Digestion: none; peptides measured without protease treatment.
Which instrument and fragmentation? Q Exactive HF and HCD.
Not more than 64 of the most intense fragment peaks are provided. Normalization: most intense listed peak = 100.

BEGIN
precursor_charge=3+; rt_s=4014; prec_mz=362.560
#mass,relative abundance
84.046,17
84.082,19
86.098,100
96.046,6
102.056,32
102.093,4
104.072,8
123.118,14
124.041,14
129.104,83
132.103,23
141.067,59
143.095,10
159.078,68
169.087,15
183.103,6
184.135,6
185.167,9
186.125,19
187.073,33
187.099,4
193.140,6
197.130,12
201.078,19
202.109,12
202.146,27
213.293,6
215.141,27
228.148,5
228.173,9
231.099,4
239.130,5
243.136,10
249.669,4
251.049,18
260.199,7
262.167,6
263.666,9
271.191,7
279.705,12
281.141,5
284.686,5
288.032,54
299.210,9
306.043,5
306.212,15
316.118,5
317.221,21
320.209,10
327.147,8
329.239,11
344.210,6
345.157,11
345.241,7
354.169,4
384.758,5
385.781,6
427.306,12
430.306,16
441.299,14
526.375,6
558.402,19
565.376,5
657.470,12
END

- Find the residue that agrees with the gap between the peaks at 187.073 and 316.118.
  The difference is 129.045, which corresponds to glutamate (E), residue mass 129.043.

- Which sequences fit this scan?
  GEELVKIGKL
Assignment confidence: 0.99
Runners-up: none

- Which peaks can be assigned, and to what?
  immonium E-H2O = 84.05; immonium K-NH3 = 84.08; immonium L/I = 86.10; immonium E = 102.06; y1 = 132.10; a2 = 159.08; b2 = 187.07; y2 = 260.20; y5-NH3 2+ = 271.19; y5 2+ = 279.71; y3-H2O = 299.21; b3 = 316.12; y3 = 317.22; y6 2+ = 329.24; y7 2+ = 385.78; int. KIGK = 427.31; y4 = 430.31; y8-H2O 2+ = 441.30; y5 = 558.40; y6 = 657.47

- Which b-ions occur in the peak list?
  b2 and b3.

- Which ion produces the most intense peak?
  What appears at m/z 86.098 is immonium L/I, namely the immonium ion of leucine or isoleucine.